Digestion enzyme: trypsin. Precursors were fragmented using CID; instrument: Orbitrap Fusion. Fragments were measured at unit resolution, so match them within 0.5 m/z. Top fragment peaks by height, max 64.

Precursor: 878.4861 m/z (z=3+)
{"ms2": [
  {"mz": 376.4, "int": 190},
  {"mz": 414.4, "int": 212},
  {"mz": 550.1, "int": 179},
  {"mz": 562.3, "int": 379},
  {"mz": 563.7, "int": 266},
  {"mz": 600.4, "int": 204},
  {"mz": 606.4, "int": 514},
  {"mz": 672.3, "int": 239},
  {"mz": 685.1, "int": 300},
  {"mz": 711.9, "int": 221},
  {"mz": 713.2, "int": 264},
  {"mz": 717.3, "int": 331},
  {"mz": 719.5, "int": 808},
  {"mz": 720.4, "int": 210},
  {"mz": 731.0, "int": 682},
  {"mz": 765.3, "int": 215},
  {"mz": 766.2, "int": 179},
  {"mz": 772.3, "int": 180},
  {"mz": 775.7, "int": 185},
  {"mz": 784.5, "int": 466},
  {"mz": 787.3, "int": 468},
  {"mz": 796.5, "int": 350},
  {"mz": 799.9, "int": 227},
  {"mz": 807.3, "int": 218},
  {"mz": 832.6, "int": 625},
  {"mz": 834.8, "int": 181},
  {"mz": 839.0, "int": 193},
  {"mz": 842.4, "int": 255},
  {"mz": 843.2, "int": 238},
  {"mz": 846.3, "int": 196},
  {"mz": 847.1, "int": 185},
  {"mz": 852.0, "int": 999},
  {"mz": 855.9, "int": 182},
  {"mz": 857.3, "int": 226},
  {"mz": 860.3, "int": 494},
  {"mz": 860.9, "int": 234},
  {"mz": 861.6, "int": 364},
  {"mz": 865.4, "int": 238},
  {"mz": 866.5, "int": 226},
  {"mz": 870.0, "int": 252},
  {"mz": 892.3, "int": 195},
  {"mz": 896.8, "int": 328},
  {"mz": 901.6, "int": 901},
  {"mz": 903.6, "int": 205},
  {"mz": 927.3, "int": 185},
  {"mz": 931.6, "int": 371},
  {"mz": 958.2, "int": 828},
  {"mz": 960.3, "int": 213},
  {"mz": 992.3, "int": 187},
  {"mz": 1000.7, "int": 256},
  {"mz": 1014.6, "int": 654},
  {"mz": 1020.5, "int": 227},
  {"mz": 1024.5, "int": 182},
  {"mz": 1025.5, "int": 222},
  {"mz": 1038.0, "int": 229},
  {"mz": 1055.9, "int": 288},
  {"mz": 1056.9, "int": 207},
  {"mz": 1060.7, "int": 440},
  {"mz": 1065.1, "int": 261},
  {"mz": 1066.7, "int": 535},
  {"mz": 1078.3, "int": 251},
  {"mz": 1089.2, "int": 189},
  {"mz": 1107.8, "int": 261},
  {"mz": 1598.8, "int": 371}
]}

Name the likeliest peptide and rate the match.
(tmt)-INPYVSYPC(cam)HIEVILTEK(tmt) (99%)

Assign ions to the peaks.
376.4  y1
606.4  y3
719.5  y4
720.4  y4 isotope
731.0  b10^2
784.5  y11^2
787.3  b11^2
832.6  y5
852.0  b12^2
901.6  b13^2
903.6  b6
931.6  y6
958.2  b14^2
1014.6  b15^2
1060.7  y7
1065.1  b16^2
1066.7  b7
1089.2  y16^2

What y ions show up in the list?
y1, y3, y4, y5, y6, y7, y11 and y16.